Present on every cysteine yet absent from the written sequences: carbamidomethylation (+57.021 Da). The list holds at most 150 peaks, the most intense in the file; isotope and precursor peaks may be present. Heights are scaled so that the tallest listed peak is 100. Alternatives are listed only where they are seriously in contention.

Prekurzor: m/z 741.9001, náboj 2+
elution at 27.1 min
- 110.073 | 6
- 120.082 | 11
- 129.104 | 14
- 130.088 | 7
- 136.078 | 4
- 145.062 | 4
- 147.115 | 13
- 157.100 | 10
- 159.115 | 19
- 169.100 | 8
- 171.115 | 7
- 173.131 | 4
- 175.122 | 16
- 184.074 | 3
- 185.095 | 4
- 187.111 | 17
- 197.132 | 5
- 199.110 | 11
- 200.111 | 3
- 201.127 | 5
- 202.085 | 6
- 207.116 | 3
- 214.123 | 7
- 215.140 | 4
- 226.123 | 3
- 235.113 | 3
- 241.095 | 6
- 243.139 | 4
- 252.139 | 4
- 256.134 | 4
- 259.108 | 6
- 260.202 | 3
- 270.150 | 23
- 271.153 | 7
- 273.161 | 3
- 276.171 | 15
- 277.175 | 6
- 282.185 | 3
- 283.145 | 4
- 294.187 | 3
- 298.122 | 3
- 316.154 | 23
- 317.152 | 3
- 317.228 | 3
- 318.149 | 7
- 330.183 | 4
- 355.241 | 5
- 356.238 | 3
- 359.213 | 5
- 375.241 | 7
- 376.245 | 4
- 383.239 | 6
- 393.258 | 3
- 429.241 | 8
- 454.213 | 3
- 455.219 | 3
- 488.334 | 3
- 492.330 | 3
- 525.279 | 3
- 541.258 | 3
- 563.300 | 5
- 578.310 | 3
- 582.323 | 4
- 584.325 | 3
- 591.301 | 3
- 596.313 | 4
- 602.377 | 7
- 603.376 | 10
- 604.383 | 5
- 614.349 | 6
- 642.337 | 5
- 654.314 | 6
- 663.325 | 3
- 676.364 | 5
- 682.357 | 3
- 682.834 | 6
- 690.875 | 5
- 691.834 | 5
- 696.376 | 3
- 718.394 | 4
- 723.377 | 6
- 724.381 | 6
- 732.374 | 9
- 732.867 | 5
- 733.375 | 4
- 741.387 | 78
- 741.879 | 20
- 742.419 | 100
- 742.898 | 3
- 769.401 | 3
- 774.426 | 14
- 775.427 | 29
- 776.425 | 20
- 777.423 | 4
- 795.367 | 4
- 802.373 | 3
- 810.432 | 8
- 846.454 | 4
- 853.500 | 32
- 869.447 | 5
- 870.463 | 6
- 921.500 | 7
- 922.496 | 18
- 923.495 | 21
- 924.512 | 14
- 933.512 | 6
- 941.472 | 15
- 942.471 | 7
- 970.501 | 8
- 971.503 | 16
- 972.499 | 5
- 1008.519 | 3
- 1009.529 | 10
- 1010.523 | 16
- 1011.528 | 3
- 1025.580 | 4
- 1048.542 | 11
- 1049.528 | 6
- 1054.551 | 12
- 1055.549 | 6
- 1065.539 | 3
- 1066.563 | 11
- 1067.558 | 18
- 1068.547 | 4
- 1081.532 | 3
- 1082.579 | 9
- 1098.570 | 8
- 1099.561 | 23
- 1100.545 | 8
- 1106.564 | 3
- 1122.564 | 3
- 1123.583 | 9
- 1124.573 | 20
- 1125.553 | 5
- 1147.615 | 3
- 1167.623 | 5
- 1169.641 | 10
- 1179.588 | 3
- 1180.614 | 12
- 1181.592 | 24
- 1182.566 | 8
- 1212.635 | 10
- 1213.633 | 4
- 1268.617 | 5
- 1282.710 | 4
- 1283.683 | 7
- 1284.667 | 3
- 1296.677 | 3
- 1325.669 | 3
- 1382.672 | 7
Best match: SVELLMNNHQGIK - secure
PTMs: none | Formula: C63H107N19O20S | Precursor mass error: +13.2 ppm | Explained intensity: 14% | Bond coverage: 7 of 12 | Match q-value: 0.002 | Species: Homo sapiens | Neutral mass: 1481.786 Da | Cleavage: one end was not made by the enzyme | Order not shown by the fragments: S1-V2, N7-G11
Peak annotations: 316.15 is b3, 159.12 is a2, 187.11 is b2, 941.47 is y8, 129.10 is y1-18, 147.12 is y1, 1054.55 is y9, 429.24 is b4, 810.43 is y7, 169.10 is b2-18, 130.09 is y1-17, 942.47 is y8 13C, 1055.55 is y9 13C, 110.07 is imm(H), 1296.68 is y11, 769.40 is b7-18, 584.33 is y10^2, 260.20 is y2

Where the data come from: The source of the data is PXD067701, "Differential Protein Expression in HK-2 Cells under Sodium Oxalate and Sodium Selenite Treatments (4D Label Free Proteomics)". The sample originates from Homo sapiens. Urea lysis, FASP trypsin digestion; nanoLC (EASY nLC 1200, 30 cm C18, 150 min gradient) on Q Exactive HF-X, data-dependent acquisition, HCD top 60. Sample details: strain: HK-2; material: cells; treatment: sodium oxalate. enzyme=trypsin. Ion dissociation was performed by HCD.